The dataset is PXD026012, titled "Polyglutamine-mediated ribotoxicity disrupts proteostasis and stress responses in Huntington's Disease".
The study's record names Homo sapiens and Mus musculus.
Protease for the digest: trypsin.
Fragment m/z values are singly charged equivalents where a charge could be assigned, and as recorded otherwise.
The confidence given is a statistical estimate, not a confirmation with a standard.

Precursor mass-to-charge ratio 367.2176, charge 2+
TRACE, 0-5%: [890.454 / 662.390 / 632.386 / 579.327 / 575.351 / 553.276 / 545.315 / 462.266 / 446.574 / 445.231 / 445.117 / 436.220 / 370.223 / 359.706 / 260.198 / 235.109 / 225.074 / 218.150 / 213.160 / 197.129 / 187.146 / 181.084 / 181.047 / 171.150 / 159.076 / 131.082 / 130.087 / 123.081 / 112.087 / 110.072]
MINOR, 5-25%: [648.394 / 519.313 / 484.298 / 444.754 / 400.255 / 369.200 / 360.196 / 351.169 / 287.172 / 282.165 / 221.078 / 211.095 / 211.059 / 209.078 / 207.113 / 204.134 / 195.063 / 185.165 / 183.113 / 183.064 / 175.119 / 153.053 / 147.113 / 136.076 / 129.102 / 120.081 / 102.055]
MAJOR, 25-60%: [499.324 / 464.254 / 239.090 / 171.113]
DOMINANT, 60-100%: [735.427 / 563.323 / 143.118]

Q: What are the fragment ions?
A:
  129.10 y1-H2O
  130.09 y1-NH3
  143.12 a2
  147.11 y1
  171.11 b2
  185.17 internal VL-CO
  204.13 y2
  213.16 internal VL
  282.17 y5^2
  287.17 y3-CH4SO
  351.17 y3
  360.20 internal VLM[Oxidation]
  400.26 y4-CH4SO
  464.25 y4
  499.32 y5-CH4SO
  563.32 y5
  662.39 y6

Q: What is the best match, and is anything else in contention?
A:
* AVVLM[Oxidation]GK, probability 99%

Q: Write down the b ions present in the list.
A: b2.

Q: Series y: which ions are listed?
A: y1, y2, y3, y4, y5 and y6.

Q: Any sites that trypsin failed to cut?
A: No missed cleavages.